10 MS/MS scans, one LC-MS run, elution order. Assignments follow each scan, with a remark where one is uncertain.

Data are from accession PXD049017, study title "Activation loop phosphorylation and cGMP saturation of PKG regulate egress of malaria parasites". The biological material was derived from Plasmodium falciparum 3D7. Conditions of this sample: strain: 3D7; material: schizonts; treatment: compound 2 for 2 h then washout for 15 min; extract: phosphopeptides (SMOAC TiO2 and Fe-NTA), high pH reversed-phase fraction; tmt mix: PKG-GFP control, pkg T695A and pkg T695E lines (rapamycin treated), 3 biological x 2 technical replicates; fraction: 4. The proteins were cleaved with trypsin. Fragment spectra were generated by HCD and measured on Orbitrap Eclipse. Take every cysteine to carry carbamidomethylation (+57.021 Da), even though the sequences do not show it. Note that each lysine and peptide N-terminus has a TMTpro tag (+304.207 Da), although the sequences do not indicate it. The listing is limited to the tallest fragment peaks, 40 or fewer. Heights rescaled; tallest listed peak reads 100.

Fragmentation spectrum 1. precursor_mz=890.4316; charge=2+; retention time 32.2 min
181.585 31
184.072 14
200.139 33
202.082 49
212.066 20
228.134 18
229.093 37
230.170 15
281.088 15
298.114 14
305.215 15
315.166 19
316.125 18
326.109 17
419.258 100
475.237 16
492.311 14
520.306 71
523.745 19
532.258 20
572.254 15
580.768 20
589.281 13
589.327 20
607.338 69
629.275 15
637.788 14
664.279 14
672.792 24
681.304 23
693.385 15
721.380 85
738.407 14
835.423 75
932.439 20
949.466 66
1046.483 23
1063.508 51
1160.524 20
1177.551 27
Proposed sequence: NTSNNNNNNSNIVG
Match confidence: very high, 99%
Also possible: none
Calculated monoisotopic mass: 1778.8468 Da
Intensity explained: 74%
Neutral mass: 1778.849 Da
Residues whose order the peaks leave open: N9-G14
Annotated peaks: 184.072 int SN-18; 200.139 int NI-28; 202.082 int SN; 228.134 int NI; 229.093 int NN; 298.114 int SNN-18; 305.215 cleaved tag; 315.166 int SNI; 316.125 int SNN; 419.258 b1; 492.311 a2; 520.306 b2; 589.327 b3-18; 607.338 b3; 693.385 a4; 721.380 b4; 835.423 b5; 932.439 b6-17; 949.466 b6; 1046.483 b7-17; 1063.508 b7; 1160.524 b8-17; 1177.551 b8

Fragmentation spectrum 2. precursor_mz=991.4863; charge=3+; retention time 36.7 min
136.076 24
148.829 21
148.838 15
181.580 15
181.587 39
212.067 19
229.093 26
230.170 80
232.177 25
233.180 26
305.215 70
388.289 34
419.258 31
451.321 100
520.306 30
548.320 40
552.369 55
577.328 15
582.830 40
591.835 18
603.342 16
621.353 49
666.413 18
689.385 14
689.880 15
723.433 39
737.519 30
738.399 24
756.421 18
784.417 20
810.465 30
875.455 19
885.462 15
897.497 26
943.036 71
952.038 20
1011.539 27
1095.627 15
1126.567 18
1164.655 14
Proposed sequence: KENDS[Phospho]VNNEQNNSSGNTK via the M+1 peak
Match confidence: high, 95%
Also possible: none
Calculated monoisotopic mass: 2970.4502 Da
Intensity explained: 42%
Neutral mass: 2971.437 Da (M+1 peak)
Residues whose order the peaks leave open: E2-D4, S5-N11
Annotated peaks: 305.215 cleaved tag; 451.321 y1; 548.320 b4(2+); 552.369 y2; 582.830 b5-98(2+); 666.413 y3; 689.385 b7-98(2+); 723.433 y4; 737.519 b1; 810.465 y5; 897.497 y6; 1011.539 y7; 1095.627 b4; 1164.655 b5-98

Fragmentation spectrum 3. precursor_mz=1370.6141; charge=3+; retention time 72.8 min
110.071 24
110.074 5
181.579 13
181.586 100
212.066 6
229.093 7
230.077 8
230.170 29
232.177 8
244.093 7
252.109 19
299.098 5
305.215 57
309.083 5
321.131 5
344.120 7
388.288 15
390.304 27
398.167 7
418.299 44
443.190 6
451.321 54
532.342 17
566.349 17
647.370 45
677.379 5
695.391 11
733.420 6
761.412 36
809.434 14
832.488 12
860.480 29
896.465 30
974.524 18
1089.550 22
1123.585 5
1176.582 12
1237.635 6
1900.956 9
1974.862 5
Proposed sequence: INDNVNDSVSSSMNNNTHNS[Phospho]LDDNNISNEDK via the M+1 peak
Match confidence: very low, 25%
Also possible: INDNVNDSVS[Phospho]SSMNNNTHNSLDDNNISNEDK via the M+1 peak (very low, 20%); INDNVNDSVSS[Phospho]SMNNNTHNSLDDNNISNEDK via the M+1 peak (very low, 20%); INDNVNDSVSSS[Phospho]MNNNTHNSLDDNNISNEDK via the M+1 peak (very low, 20%)
The site of the modification is ambiguous.
Neutral mass: 4108.820 Da (M+1 peak)
Annotated peaks under the best match: 110.071 immonium H; 229.093 int NN; 230.077 int ND; 244.093 int NE; 252.109 int HN; 305.215 cleaved tag; 344.120 int NDN; 390.304 a1; 418.299 b1; 443.190 int NDNV; 451.321 y1; 532.342 b2; 566.349 y2; 647.370 b3; 677.379 y3-18; 695.391 y3; 733.420 a4; 761.412 b4; 809.434 y4; 832.488 a5; 860.480 b5; 896.465 y5; 974.524 b6; 1089.550 b7; 1123.585 y7; 1176.582 b8; 1237.635 y8

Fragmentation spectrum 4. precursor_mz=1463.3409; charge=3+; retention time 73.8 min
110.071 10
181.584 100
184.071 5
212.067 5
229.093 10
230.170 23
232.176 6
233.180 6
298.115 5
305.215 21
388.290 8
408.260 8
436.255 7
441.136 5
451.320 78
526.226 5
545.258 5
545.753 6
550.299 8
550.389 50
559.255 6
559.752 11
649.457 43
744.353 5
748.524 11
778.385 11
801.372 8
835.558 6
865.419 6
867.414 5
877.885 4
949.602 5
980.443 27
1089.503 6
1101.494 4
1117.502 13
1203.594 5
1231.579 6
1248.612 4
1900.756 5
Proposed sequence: MNNNSDHLQQN[Deamidated]GVM[Oxidation]NLNS[Phospho]NNVENNNNNNSVVVK
Match confidence: low, 60%
Also possible: MNNNSDHLQQ[Deamidated]NGVM[Oxidation]NLNS[Phospho]NNVENNNNNNSVVVK (very low, 10%); MNNNSDHLQ[Deamidated]QNGVM[Oxidation]NLNS[Phospho]NNVENNNNNNSVVVK (very low, 5%)
Neutral mass: 4387.001 Da
Annotated peaks under the best match: 110.071 immonium H; 229.093 int NN; 305.215 cleaved tag; 408.260 a1; 436.255 b1; 451.320 y1; 550.299 b2; 550.389 y2; 559.255 b7(2+); 649.457 y3; 748.524 y4; 778.385 b4; 801.372 b11(2+); 835.558 y5; 865.419 b5; 949.602 y6; 980.443 b6; 1089.503 a7; 1117.502 b7

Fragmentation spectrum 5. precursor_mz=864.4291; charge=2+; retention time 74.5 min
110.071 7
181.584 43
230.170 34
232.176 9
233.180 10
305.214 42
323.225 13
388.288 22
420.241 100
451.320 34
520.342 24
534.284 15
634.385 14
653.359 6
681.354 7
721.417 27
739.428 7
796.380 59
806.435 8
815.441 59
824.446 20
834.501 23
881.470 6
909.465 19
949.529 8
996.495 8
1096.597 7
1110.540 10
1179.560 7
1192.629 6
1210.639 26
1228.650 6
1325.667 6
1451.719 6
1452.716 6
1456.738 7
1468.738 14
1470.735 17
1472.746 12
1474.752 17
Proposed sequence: N[Deamidated]NFDIS[Phospho]NSK
Match confidence: high, 90%
Also possible: none
Calculated monoisotopic mass: 1726.8424 Da
Intensity explained: 63%
Neutral mass: 1726.844 Da
Residues whose order the peaks leave open: S6-S8
Annotated peaks: 305.214 cleaved tag; 420.241 b1; 451.320 y1; 520.342 y2-18; 534.284 b2; 634.385 y3-18; 653.359 a3; 681.354 b3; 721.417 y4-98; 796.380 b4; 815.441 parent-98(2+); 834.501 y5-98; 881.470 a5; 909.465 b5; 949.529 y6-98; 1096.597 y7-98; 1179.560 b8-98; 1210.639 y8-98

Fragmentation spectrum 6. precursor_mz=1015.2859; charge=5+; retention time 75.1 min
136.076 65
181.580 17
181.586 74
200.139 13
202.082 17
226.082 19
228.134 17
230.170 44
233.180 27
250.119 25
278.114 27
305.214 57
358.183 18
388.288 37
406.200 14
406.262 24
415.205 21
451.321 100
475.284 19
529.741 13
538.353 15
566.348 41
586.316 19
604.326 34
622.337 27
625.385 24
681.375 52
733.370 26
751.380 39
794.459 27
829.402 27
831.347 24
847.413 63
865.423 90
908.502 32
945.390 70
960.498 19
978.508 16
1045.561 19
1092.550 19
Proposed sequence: TSEENINYNS[Phospho]NNSNENSVQDKKS[Phospho]VEEHNIDDK via the M+1 peak
Match confidence: very low, 10%
Also possible: TSEENINYNS[Phospho]NNS[Phospho]NENSVQDKKSVEEHNIDDK via the M+1 peak (very low, 10%); TSEENINYNS[Phospho]NNSNENS[Phospho]VQDKKSVEEHNIDDK via the M+1 peak (very low, 10%); TSEENINYNSNNS[Phospho]NENSVQDKKS[Phospho]VEEHNIDDK via the M+1 peak (very low, 10%)
The site of the modification is ambiguous.
Neutral mass: 5071.393 Da (M+1 peak)
Annotated peaks under the best match: 136.076 immonium Y; 200.139 int NI-28; 202.082 int NS; 228.134 int NI; 250.119 int NY-28; 278.114 int NY; 305.214 cleaved tag; 406.262 b1; 451.321 y1; 475.284 b2-18; 566.348 y2; 604.326 b3-18; 622.337 b3; 681.375 y3; 733.370 b4-18; 751.380 b4; 794.459 y4; 847.413 b5-18; 865.423 b5; 908.502 y5; 960.498 b6-18; 978.508 b6; 1045.561 y6; 1092.550 b7

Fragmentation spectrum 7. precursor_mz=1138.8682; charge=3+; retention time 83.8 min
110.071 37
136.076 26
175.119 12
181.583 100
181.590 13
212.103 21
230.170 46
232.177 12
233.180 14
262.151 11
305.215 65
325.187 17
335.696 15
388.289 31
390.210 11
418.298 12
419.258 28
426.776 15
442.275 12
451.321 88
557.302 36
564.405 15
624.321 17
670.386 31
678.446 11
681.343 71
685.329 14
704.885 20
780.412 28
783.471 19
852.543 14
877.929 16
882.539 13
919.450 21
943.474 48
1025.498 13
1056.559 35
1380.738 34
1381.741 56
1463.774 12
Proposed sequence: KDET[Phospho]AASDCADT[Phospho]PNILYVGPHQSR via the M+1 peak
Match confidence: low, 60%
Also possible: KDETAAS[Phospho]DCADT[Phospho]PNILYVGPHQSR via the M+1 peak (low, 40%)
The site of the modification is ambiguous.
Neutral mass: 3413.583 Da (M+1 peak)
Annotated peaks under the best match: 110.071 immonium H; 136.076 immonium Y; 175.119 y1; 262.151 y2; 305.215 cleaved tag; 325.187 int PNI; 390.210 y3; 426.776 b2(2+); 624.321 y5; 681.343 y6; 704.885 b8-98(2+); 780.412 y7; 852.543 b2; 877.929 b11-98(2+); 943.474 y8; 1056.559 y9; 1380.738 y12; 1381.741 y12 M+1; 1463.774 y13-98

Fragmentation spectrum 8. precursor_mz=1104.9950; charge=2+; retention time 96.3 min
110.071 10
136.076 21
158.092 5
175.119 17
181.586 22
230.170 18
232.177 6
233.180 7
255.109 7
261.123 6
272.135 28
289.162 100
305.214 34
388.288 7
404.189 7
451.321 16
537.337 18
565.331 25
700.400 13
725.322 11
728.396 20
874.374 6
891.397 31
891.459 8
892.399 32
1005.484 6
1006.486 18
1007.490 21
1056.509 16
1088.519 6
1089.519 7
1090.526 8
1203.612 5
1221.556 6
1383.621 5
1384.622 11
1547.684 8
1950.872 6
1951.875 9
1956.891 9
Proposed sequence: PYYYDTLPS[Phospho]ASYDNR
Match confidence: moderate, 75%
Also possible: PYYYDT[Phospho]LPSASYDNR (very low, 20%)
The site of the modification is ambiguous.
Neutral mass: 2207.975 Da
Annotated peaks under the best match: 136.076 immonium Y; 158.092 y1-17; 175.119 y1; 272.135 y2-17; 289.162 y2; 305.214 cleaved tag; 404.189 y3; 537.337 a2; 565.331 b2; 700.400 a3; 725.322 y6; 728.396 b3; 891.397 y8-98; 891.459 b4; 892.399 y8-98 M+1; 1006.486 b5; 1007.490 b5 M+1; 1089.519 b6-18; 1090.526 b6-18 M+1; 1383.621 y12-98

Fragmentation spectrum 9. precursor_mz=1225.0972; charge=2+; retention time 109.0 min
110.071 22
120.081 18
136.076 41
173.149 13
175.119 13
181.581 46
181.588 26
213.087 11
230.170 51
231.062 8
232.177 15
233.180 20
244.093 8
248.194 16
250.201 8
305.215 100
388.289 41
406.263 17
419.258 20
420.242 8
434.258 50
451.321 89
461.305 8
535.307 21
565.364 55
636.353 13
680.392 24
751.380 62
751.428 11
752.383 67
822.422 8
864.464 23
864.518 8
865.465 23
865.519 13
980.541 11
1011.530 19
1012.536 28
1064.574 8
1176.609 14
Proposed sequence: ETTDLFYNT[Phospho]DLADNK via the M+1 peak
Match confidence: moderate, 80%
Also possible: ETTDLFY[Phospho]NTDLADNK via the M+1 peak (very low, 20%)
The site of the modification is ambiguous.
Neutral mass: 2448.180 Da (M+1 peak)
Annotated peaks under the best match: 120.081 immonium F; 136.076 immonium Y; 305.215 cleaved tag; 406.263 a1; 434.258 b1; 451.321 y1; 535.307 b2; 565.364 y2; 636.353 b3; 680.392 y3; 751.380 b4; 751.428 y4; 752.383 b4 M+1; 864.464 b5; 864.518 y5; 865.465 b5 M+1; 865.519 y5 M+1; 1011.530 b6; 1012.536 b6 M+1

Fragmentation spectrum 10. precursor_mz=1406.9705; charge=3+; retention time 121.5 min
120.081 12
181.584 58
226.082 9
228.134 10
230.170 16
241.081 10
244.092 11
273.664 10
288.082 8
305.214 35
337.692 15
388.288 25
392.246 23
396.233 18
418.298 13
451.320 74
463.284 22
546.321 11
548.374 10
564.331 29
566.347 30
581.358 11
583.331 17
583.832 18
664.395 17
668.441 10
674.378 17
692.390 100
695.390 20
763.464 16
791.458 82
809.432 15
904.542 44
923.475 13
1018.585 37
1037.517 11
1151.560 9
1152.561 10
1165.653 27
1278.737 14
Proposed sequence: SATQVLNFLVN[Deamidated]GDDGGDGNEEEENEENNNNEDK
Match confidence: moderate, 65%
Also possible: SATQVLNFLVNGDDGGDGN[Deamidated]EEEENEENNNNEDK (very low, 10%); SATQVLNFLVNGDDGGDGNEEEEN[Deamidated]EENNNNEDK (very low, 10%); SATQVLNFLVNGDDGGDGNEEEENEENNNNEDK via the M+1 peak (very low, 5%)
Neutral mass: 4217.890 Da
Annotated peaks under the best match: 120.081 immonium F; 226.082 int NE-18; 228.134 int QV; 244.092 int NE; 288.082 int N[Deamidated]GD; 305.214 cleaved tag; 392.246 b1; 451.320 y1; 463.284 b2; 546.321 b3-18; 564.331 b3; 566.347 y2; 664.395 a4; 674.378 b4-18; 692.390 b4; 695.390 y3; 763.464 a5; 791.458 b5; 809.432 y4; 904.542 b6; 923.475 y5; 1018.585 b7; 1037.517 y6; 1151.560 y7; 1152.561 y7 M+1; 1165.653 b8; 1278.737 b9